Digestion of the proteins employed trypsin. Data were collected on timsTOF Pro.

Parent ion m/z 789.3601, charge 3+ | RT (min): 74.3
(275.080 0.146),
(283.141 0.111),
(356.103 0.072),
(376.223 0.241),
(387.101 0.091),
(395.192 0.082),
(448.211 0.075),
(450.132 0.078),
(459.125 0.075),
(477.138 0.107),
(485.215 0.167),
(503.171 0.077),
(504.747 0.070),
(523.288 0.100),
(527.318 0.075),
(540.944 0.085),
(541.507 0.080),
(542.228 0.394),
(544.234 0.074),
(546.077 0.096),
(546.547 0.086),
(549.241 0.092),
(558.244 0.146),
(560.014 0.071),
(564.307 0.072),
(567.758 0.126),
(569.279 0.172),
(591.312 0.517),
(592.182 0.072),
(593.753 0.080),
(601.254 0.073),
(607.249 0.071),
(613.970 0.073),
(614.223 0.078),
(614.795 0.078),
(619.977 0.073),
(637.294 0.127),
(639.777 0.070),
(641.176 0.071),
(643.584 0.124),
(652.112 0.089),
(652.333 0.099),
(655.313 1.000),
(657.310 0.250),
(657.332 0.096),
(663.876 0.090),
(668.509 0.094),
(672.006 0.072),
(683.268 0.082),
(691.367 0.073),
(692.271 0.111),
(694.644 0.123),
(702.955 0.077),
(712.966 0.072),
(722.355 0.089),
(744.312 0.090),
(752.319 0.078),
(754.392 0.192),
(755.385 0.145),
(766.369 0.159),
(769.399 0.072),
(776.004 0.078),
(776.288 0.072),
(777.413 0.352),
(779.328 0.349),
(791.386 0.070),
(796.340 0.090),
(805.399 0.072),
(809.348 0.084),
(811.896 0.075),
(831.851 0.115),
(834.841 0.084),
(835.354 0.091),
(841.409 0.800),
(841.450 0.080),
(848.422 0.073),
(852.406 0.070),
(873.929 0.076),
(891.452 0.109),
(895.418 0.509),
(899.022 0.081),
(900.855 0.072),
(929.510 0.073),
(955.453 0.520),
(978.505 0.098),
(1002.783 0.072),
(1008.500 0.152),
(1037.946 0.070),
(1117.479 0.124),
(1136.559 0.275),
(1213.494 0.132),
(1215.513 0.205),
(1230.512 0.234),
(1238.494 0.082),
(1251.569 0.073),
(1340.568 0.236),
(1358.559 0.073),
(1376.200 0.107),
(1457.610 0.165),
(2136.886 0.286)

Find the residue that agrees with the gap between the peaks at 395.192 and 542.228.
The residue matching the gap of 147.036 is methionine (M) with oxidation, residue mass 147.035.

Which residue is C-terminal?
Lysine, K.

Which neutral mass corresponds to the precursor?
Result 2365.058 Da; calc: (m/z − 1.00728) × 3.

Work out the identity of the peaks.
- 655.31: y5
- 841.41: y7
- 955.45: y8
- 591.31: y5-CH4SO
- 895.42: b7
- 542.23: y4
- 777.41: y7-CH4SO
- 2136.89: y17-NH3
- 1136.56: b9
- 376.22: b3
- 1340.57: y11-H2O
- 1230.51: y10
- 754.39: y6
- 766.37: b6
- 1008.50: b8
- 275.08: int C[Carbamidomethyl]N
- 558.24: y9 2+
- 1213.49: y10-NH3
- 637.29: y5-H2O
- 891.45: y8-CH4SO
- 477.14: int DC[Carbamidomethyl]NS
- 523.29: b4
- 652.33: b5
- 549.24: y9-H2O 2+
- 395.19: y3
- 1251.57: b10
- 1358.56: y11
- 607.25: y10-NH3 2+

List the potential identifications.
VLYFENELQDC[Carbamidomethyl]NSVLM[Oxidation]M[Oxidation]TK
Certainty: 99%